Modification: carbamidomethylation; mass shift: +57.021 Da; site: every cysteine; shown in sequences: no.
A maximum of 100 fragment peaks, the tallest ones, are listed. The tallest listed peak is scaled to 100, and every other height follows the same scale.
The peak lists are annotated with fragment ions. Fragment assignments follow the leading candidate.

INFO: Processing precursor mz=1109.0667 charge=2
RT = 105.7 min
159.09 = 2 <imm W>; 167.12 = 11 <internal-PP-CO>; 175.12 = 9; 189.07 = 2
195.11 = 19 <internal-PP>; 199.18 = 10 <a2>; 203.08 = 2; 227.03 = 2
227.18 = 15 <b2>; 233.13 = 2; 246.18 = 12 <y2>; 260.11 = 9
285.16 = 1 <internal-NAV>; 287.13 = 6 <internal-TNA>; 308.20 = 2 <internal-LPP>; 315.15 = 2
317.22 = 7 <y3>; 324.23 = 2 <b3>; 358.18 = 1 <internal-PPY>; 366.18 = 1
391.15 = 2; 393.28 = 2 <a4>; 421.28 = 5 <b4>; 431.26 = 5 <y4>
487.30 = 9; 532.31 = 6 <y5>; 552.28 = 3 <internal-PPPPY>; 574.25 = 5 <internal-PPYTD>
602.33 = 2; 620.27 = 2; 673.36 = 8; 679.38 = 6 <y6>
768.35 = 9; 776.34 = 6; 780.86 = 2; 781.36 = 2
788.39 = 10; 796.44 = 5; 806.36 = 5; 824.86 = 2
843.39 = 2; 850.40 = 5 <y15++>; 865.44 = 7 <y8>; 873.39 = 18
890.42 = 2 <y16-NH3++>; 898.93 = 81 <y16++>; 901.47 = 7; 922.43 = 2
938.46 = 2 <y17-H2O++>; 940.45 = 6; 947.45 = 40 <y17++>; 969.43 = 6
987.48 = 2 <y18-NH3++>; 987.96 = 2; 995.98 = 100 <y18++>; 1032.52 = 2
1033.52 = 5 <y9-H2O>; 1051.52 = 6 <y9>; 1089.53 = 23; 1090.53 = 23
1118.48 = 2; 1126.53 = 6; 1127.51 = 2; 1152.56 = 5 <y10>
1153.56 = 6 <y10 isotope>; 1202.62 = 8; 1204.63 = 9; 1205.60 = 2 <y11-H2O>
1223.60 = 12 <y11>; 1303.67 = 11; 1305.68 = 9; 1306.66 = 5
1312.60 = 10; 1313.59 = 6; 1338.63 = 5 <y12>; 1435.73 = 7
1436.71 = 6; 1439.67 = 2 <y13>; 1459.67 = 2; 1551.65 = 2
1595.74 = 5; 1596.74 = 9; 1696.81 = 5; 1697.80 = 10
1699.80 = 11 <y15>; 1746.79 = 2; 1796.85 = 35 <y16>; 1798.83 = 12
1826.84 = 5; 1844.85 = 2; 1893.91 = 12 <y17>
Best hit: LLPPPPYTDATWGEFTNAVK
Estimated confidence: secure
PTMs: none; Chemical formula: C105H153N23O30; Calculated mass: 2216.1154 Da; Matched intensity: 59%; Cleavages seen: 15 of 19; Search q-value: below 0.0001; Protein: Glutamate--tRNA ligase 1 (gltX1, A1B0F1); Taxon: Paracoccus denitrificans
Probable second peptide in the scan: AMGMETCMTLGMLDADQALR [z=2] - y1 175.12, b2 203.08, b3 260.11, b4 391.15, y4 487.30, y5 602.33, y6 673.36, y7 788.39, y8 901.47, y9 1032.52, y10 1089.53, y11 1202.62, y12 1303.67

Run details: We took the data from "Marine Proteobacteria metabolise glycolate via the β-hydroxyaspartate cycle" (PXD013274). The sample was taken from Paracoccus denitrificans PD1222. Sample details: strain: PD1222; material: cells; time: mid-exponential phase; extract: SDS lysate, tryptic peptides (SP3). The sample was digested using trypsin. Instrument for these spectra: Q Exactive.